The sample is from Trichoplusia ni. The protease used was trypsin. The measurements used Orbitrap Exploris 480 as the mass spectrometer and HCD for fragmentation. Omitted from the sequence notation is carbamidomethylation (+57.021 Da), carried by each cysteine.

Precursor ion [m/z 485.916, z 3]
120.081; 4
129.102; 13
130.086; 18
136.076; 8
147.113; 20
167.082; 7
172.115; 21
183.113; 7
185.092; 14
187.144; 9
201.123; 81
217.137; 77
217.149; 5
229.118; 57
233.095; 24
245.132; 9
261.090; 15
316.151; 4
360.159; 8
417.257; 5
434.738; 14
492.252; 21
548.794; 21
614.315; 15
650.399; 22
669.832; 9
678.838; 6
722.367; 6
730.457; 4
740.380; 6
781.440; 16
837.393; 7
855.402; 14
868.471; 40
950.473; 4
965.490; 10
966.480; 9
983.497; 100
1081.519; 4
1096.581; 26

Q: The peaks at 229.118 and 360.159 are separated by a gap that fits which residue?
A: Observed difference: 131.041. Matching residue: methionine (M). Residue mass: 131.040.

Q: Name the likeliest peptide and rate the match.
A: VEMIDSMYRLAK
Certainty: near certain
Close rivals: none close

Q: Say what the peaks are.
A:
y1-H2O: 129.102
y1-NH3: 130.086
Imm-Y: 136.076
y1: 147.113
a2: 201.123
MI-CO internal: 217.137
b2: 229.118
EM-CO internal: 233.095
MI internal: 245.132
EM internal: 261.090
IDS internal: 316.151
b3: 360.159
y7++: 434.738
y8++: 492.252
y9++: 548.794
y10++: 614.315
y5: 650.399
y11-H2O++: 669.832
y11++: 678.838
y6: 781.440
y7: 868.471
y8-H2O: 965.490
y8-NH3: 966.480
y8: 983.497
y9: 1096.581

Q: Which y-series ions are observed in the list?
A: y1, y5, y6, y7, y8, y9, y10 and y11.

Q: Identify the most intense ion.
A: The ion at m/z 983.497 is y8, corresponding to the last 8 residues (DSMYRLAK), charge 1+.

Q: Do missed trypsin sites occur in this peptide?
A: The chain stayed uncut after R9, which makes 1.